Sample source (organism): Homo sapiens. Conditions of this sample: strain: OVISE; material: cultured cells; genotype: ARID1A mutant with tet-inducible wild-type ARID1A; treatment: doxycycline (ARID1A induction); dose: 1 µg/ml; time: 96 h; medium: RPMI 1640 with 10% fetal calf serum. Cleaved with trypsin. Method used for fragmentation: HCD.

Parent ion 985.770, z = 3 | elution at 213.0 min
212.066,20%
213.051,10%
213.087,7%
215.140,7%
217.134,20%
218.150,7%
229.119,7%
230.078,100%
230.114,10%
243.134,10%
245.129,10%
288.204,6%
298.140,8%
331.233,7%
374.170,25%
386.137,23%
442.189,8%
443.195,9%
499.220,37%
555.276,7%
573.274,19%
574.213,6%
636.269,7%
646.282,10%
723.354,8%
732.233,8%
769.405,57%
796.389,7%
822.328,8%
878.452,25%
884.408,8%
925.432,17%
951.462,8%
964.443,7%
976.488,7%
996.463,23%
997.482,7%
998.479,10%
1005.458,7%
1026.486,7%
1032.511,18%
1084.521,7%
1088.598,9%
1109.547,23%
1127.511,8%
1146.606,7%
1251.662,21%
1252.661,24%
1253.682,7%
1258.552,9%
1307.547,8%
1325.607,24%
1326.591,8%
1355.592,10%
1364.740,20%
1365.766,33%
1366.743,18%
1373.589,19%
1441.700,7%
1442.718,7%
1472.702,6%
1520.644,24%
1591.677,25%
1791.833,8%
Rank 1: DNIPFEFDADSLAFDMENDPVMGTHK
Conf.: probable, 90%
Calculated monoisotopic mass: 2954.2739 Da; Cleavages seen: 10 of 25; Precursor neutral mass: 2954.288 Da
Fragment ions:
212.066,20% <b2-H2O>
213.051,10% <b2-NH3>
213.087,7% <?>
215.140,7% <?>
217.134,20% <?>
218.150,7% <?>
229.119,7% <?>
230.078,100% <b2>
230.114,10% <?>
243.134,10% <?>
245.129,10% <?>
288.204,6% <?>
298.140,8% <?>
331.233,7% <?>
374.170,25% <internal PFE>
386.137,23% <?>
442.189,8% <?>
443.195,9% <internal DPVM>
499.220,37% <?>
555.276,7% <y5-H2O>
573.274,19% <y5>
574.213,6% <?>
636.269,7% <internal PFEFD>
646.282,10% <?>
723.354,8% <?>
732.233,8% <?>
769.405,57% <y7>
796.389,7% <?>
822.328,8% <?>
878.452,25% <?>
884.408,8% <?>
925.432,17% <?>
951.462,8% <?>
964.443,7% <?>
976.488,7% <?>
996.463,23% <?>
997.482,7% <?>
998.479,10% <y9>
1005.458,7% <?>
1026.486,7% <?>
1032.511,18% <?>
1084.521,7% <?>
1088.598,9% <?>
1109.547,23% <?>
1127.511,8% <y10>
1146.606,7% <?>
1251.662,21% <?>
1252.661,24% <?>
1253.682,7% <?>
1258.552,9% <y11>
1307.547,8% <?>
1325.607,24% <?>
1326.591,8% <?>
1355.592,10% <y12-H2O>
1364.740,20% <?>
1365.766,33% <?>
1366.743,18% <?>
1373.589,19% <y12>
1441.700,7% <?>
1442.718,7% <?>
1472.702,6% <?>
1520.644,24% <y13>
1591.677,25% <y14>
1791.833,8% <y16>